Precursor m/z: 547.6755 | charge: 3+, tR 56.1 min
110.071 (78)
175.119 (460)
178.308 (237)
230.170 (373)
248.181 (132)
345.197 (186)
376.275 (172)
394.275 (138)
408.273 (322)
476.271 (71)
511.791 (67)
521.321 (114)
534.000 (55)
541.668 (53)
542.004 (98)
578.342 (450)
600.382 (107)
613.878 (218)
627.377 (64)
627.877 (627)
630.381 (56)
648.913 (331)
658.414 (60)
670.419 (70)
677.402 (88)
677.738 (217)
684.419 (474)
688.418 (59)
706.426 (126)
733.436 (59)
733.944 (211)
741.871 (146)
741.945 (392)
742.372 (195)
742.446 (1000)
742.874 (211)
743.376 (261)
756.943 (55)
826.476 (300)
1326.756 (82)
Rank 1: (tmt)-DLK(tmt)PENVLVR
How sure: 0.99
Alternative assignments: none close
Modified residues: a TMT 6/10/11-plex tag on the N-terminus and a TMT 6/10/11-plex tag on K3
Chemical formula: C68[13C]8H131N17[15N]2O20
Error: +1.2 ppm
Share of listed intensity explained: 46%
Cleavages seen: 7 of 9
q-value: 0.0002
Residues whose order the peaks leave open: L2-K3, P4-E5
Assigned peaks: 175.119: y1 | 230.170: intact tag | 345.197: b1 | 408.273: b3 2+ | 521.321: b5 2+ | 541.668: p-H2O 3+ | 542.004: p-NH3 3+ | 578.342: b6 2+ | 600.382: y5 | 627.877: b7 2+ | 648.913: y9 2+ | 684.419: b8 2+ | 826.476: y7

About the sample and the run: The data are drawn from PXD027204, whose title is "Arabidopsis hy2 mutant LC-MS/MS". Organism of origin: Arabidopsis thaliana. Sample conditions: strain: Col-4; material: seedlings; genotype: wild type; medium: half-strength Murashige and Skoog, 1% sucrose, agar; fraction: 5. Peptides were produced with trypsin as the protease. The peptide ions were fragmented by HCD; the mass spectrometer was Orbitrap Fusion Lumos.